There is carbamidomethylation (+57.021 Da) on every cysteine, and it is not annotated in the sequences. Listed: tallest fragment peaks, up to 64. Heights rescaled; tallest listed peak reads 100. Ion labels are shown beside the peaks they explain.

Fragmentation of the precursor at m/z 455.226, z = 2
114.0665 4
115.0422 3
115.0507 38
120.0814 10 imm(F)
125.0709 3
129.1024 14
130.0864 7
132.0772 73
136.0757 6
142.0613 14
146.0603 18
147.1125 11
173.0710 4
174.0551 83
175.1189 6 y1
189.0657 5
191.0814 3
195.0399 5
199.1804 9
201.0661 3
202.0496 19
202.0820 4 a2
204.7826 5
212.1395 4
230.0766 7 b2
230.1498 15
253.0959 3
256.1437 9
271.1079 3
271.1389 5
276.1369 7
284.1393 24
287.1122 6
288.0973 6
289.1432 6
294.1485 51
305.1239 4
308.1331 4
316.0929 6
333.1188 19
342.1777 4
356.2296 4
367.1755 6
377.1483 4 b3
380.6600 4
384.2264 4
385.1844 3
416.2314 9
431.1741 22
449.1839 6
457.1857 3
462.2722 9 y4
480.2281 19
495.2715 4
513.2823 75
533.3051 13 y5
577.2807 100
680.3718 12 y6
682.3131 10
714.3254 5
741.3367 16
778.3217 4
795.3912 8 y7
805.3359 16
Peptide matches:
- NDFASTVR, 0.70
Observed mass: 908.437 Da

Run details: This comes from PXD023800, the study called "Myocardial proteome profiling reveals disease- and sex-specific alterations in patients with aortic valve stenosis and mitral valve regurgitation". The sample is from Homo sapiens. Left ventricular myocardial biopsies from patients with aortic valve stenosis, mitral valve regurgitation and healthy donor hearts were profiled by label-free proteomics to find disease- and sex-specific protein changes. Individual samples were measured on an Orbitrap Fusion, and a pooled reference peptide mix from all groups was measured on a Q Exactive HF-X. Conditions of this sample: run type: pooled QC; method: Q Exactive HF-X, label-free data-dependent acquisition, unfractionated. The proteins were cleaved with trypsin. Fragmentation was carried out by HCD.